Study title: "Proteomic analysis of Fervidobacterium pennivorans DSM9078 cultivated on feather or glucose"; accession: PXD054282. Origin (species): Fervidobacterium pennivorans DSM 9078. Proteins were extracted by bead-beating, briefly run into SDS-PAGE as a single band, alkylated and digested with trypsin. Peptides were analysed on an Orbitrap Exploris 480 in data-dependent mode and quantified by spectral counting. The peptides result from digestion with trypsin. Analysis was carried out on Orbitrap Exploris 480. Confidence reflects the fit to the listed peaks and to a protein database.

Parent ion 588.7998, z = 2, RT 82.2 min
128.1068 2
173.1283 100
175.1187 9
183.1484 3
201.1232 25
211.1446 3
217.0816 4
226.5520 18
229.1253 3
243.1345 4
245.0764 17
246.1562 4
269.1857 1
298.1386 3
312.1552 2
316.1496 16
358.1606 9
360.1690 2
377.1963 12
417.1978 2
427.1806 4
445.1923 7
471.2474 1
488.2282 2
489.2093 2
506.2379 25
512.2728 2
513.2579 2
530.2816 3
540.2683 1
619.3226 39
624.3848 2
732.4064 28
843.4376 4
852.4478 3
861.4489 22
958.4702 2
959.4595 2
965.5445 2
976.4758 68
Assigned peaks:
175.1187  y(1) +R
246.1562  y(2) +A
377.1963  y(3) +M
506.2379  y(4) +E
619.3226  y(5) +I
732.4064  y(6) +L
861.4489  y(7) +E
976.4758  y(8) +D
201.1232  b(2) +SL
316.1496  b(3) +D
445.1923  b(4) +E
360.1690  y(3)-NH3
488.2282  y(4)-H2O
489.2093  y(4)-NH3
843.4376  y(7)-H2O
958.4702  y(8)-H2O
298.1386  b(3)-H2O
427.1806  b(4)-H2O
540.2683  b(5)-H2O
173.1283  a(2)
417.1978  a(4)
217.0816  internal DE-CO
243.1345  internal EL
245.0764  internal DE
358.1606  internal LDE
471.2474  internal LDEL
Rank 1: SLDELIEMAR
Assignment confidence: 99%
Alternatives: none found
Modified residues: none | Formula: C49H85N13O18S | Calculated monoisotopic mass: 1175.5856 Da | Intensity explained: 90% | Backbone bonds with an ion: 8 of 9 | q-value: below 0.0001 | Protein: ABC-type dipeptide transport system, periplasmic component (Ferpe_2007, H9UEW1) | Neutral mass: 1175.585 Da